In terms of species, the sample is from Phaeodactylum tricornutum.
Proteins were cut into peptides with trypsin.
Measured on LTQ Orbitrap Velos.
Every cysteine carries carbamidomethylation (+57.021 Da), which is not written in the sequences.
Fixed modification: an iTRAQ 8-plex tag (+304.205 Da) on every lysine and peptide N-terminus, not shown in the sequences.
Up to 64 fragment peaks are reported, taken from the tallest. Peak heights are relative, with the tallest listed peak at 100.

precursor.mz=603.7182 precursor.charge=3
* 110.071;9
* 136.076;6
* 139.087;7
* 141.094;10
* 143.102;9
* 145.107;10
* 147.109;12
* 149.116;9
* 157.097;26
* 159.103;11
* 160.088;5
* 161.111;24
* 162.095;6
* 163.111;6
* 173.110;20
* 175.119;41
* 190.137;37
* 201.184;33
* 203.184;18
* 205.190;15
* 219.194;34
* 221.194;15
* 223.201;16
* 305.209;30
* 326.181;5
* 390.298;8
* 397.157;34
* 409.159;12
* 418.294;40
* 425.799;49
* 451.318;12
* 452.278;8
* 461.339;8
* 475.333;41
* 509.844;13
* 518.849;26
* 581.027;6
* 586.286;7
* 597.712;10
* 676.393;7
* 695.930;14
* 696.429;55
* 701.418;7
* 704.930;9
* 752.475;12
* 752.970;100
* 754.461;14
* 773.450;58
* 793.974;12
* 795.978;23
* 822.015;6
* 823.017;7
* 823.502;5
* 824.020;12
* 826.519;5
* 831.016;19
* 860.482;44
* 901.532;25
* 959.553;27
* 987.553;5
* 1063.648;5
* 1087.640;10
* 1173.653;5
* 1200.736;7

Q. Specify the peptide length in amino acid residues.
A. The peptide has 11 residues.

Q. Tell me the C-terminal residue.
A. R, arginine.

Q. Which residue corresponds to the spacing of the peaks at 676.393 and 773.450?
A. The separation is 97.057, consistent with proline (P) at residue mass 97.053.

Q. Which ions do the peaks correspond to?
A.
  175.119 y1 +R
  676.393 y6
  773.450 y7 +P
  860.482 y8 +S
  959.553 y9 +V
  696.429 y10²⁺ +K
  418.294 b1 +I
  425.799 b2²⁺ +K
  475.333 b3²⁺ +V
  518.849 b4²⁺ +S
  704.930 b8²⁺
  509.844 b4-H2O²⁺
  695.930 b8-H2O²⁺
  752.475 b9-H2O²⁺
  390.298 a1
  597.712 parent-H2O³⁺
  305.209 whole tag

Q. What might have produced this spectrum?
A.
#1 IKVSPTSSLLR (prob. 99%)

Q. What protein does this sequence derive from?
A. cytochrome-b5 reductase (PTTT1_LOCUS42549, A0A8J9TCR6), residues 40 to 50.

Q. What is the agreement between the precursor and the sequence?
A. The error is -1.0 ppm relative to the theoretical m/z of 603.7188.

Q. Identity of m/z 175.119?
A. At m/z 175.119: y1, corresponding to the last residue (R), charge 1+.